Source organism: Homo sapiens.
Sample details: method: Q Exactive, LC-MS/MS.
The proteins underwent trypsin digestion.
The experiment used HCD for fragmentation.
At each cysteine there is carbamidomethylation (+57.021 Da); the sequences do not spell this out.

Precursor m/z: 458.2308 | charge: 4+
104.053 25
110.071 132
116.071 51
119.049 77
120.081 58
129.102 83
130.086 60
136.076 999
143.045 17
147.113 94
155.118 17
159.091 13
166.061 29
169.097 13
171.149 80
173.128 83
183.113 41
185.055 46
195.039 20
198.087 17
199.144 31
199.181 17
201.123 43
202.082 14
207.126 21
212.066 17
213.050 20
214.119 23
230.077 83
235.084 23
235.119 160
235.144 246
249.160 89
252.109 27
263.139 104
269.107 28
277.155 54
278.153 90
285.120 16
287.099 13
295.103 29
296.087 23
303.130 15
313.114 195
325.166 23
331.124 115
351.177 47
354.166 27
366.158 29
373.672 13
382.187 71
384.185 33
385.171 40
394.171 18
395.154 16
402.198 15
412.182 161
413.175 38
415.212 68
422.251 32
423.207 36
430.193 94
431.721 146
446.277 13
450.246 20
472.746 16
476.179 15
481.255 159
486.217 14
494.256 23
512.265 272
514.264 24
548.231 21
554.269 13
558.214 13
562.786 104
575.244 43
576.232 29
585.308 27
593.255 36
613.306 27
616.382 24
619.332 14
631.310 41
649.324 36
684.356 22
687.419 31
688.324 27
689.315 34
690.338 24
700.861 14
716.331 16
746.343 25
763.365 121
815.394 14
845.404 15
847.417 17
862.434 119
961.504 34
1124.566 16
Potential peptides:
1) DNTVYLYVVNHPHMK [near certain]
Mods: none | Molecular formula: C83H124N22O23S | Calculated monoisotopic mass: 1828.8930 Da | Error: +0.6 ppm | Backbone bonds with an ion: 13 of 14 | Residues whose order the peaks leave open: D1-N2
Fragment assignments: imm(M) (104.053); imm(H) (110.071); y1-H2O (129.102); y1-NH3 (130.086); imm(Y) (136.076); y1 (147.113); int VV-CO (171.149); int TV-CO (173.128); int TV-H2O (183.113); int VV (199.144); int TV (201.123); a2 (202.082); int HP-CO (207.126); b2-H2O (212.066); b2-NH3 (213.050); int VN (214.119); b2 (230.077); int HP (235.119); int VY-CO (235.144); int YL-CO (249.160); int NH (252.109); int VY (263.139); int HM (269.107); int YL (277.155); y2 (278.153); a3 (303.130); b3-H2O (313.114); y5(2+) (325.166); b3 (331.124); int VNH (351.177); int PHM (366.158); y6-NH3(2+) (373.672); y6(2+) (382.187); a4 (402.198); b4-H2O (412.182); y3 (415.212); y7-NH3(2+) (423.207); b4 (430.193); y7(2+) (431.721); int VVNH (450.246); y8-NH3(2+) (472.746); y8(2+) (481.255); int NHPH (486.217); y4-H2O (494.256); y4 (512.265); y9-NH3(2+) (554.269); y9(2+) (562.786); b5-H2O (575.244); b5-NH3 (576.232); b5 (593.255); y10(2+) (619.332); y5 (649.324); b6-H2O (688.324); b6-NH3 (689.315); y11(2+) (700.861); y6-NH3 (746.343); y6 (763.365); y7-NH3 (845.404); y7 (862.434); y8 (961.504); y9 (1124.566)